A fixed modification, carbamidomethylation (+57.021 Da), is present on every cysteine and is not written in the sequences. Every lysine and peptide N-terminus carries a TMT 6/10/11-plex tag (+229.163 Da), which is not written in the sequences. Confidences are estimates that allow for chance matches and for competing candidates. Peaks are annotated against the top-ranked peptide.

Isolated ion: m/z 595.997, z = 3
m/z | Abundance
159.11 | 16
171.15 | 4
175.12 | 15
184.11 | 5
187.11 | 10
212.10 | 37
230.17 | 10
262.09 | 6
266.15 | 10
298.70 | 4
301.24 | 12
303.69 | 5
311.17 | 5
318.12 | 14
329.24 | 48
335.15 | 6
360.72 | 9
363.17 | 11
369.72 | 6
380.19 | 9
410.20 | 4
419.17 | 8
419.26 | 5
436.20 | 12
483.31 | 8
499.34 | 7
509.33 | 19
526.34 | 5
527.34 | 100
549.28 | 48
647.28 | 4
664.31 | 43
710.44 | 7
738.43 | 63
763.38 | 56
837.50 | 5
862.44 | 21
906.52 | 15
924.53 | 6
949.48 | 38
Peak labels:
ion	m/z
internal VS-CO	159.11
y1	175.12
internal PN-CO	184.11
internal VS	187.11
internal PN	212.10
whole tag	230.17
internal TC	262.09
a1	301.24
internal PNV	311.17
y2-NH3	318.12
b1	329.24
y2	335.15
internal PTPN	410.20
y3-NH3	419.17
y3	436.20
a3	499.34
b3-H2O	509.33
b3	527.34
y4	549.28
y5-NH3	647.28
y5	664.31
a5	710.44
b5	738.43
y6	763.38
b6	837.50
y7	862.44
b7-H2O	906.52
b7	924.53
y8	949.48
Top hit: VPTPNVSVVDLTCR
Estimated probability: 99%
Modifications: only the fixed ones | Observed mass: 1784.969 Da | Stretches of unproven order: P2-T3, P4-N5

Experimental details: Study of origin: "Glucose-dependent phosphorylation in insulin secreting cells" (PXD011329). The sample is from Rattus norvegicus. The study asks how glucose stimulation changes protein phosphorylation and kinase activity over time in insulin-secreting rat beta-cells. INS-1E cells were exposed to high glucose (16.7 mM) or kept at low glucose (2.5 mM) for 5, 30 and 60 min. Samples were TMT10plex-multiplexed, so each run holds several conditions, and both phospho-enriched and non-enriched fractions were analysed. RIPA lysis, TCEP reduction, iodoacetamide alkylation, methanol/chloroform precipitation, trypsin/LysC digestion, TMT10plex labelling and pooling, TiO2 phosphopeptide enrichment; nano RP-LC MS/MS on an LTQ Orbitrap Elite with C18 PepMap columns. For digestion, trypsin was used. Analysis was carried out on LTQ Orbitrap Elite.